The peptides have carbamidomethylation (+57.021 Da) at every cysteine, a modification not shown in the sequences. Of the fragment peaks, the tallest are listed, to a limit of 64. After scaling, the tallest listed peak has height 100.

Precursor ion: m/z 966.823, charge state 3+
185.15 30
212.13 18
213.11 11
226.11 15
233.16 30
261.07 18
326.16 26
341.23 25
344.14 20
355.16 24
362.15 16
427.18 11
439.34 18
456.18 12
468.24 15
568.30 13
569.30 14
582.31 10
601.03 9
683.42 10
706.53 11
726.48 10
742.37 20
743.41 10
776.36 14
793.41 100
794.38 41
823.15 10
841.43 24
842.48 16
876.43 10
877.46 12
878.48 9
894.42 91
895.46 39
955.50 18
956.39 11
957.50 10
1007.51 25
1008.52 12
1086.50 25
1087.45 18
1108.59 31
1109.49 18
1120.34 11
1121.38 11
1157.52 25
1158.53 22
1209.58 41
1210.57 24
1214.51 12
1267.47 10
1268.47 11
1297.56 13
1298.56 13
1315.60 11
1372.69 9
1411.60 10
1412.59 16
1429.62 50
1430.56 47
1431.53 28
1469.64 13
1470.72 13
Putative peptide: IVQTYHVNMAGTNPYTTITPQEINGK(+8.01)
Estimated confidence: secure, 99%
Modified residues: a heavy SILAC label on K26; Bond coverage: 19 of 25; Organism: Homo sapiens; Observed mass: 2897.447 Da; Order not fixed by the main ion series: I1-Q3, T4-H6, P20-Q21, G25-K26
What each peak is:
| m/z | ion |
|---|---|
| 185.15 | a2 |
| 212.13 | y2 |
| 326.16 | y3 |
| 341.23 | b3 |
| 439.34 | y4 |
| 568.30 | y5 |
| 706.53 | b13-H2O^2 |
| 726.48 | y13-H2O^2 |
| 742.37 | b6 |
| 743.41 | b6+i |
| 776.36 | y7-NH3 |
| 793.41 | y7 |
| 794.38 | y7+i |
| 841.43 | b7 |
| 842.48 | b7+i |
| 876.43 | y8-H2O |
| 877.46 | y8-NH3 |
| 894.42 | y8 |
| 895.46 | y8+i |
| 955.50 | b8 |
| 956.39 | b8+i |
| 1007.51 | y9 |
| 1008.52 | y9+i |
| 1086.50 | b9 |
| 1087.45 | b9+i |
| 1108.59 | y10 |
| 1109.49 | y10+i |
| 1157.52 | b10 |
| 1158.53 | b10+i |
| 1209.58 | y11 |
| 1210.57 | y11+i |
| 1214.51 | b11 |
| 1297.56 | b12-H2O |
| 1315.60 | b12 |
| 1372.69 | y12 |
| 1411.60 | b13-H2O |
| 1412.59 | b13-NH3 |
| 1429.62 | b13 |
| 1430.56 | b13+i |
| 1469.64 | y13 |
| 1470.72 | y13+i |

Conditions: Sample source (organism): Homo sapiens. The measurements were made on Orbitrap Fusion. Expect fragment mass errors of up to 0.5 m/z.